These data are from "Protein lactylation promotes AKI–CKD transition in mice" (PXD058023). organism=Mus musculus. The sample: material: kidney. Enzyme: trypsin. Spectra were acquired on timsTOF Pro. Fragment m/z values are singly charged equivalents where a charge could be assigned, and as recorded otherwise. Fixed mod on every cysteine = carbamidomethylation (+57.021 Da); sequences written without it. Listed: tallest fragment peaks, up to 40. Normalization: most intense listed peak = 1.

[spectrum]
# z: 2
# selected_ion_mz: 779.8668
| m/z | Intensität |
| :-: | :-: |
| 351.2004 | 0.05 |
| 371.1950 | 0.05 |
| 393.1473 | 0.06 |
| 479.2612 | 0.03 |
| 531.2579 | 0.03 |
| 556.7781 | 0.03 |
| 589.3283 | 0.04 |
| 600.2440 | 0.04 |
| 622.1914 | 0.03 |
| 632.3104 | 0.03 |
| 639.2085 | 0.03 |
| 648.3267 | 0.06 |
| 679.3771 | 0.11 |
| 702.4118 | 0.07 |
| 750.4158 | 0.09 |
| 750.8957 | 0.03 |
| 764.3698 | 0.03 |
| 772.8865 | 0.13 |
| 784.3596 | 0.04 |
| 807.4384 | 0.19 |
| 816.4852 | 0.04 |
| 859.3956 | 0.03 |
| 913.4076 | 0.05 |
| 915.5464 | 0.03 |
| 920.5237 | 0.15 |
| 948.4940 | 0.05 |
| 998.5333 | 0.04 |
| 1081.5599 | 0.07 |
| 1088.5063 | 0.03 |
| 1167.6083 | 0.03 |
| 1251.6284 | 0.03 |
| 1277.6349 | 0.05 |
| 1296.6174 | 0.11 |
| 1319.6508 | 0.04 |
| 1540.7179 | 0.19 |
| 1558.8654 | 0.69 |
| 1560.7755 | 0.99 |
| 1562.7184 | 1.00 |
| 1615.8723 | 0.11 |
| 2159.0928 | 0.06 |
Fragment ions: 351.2004 y3 +GFK; 479.2612 y4 +Q; 679.3771 y5 +K[+72.0211]; 750.4158 y6 +A; 807.4384 y7 +G; 920.5237 y8 +L; 1296.6174 y11 +ESC; 639.2085 b5
Peptide: DFESCLGAK[+72.0211]QGFK
Confidence: 75%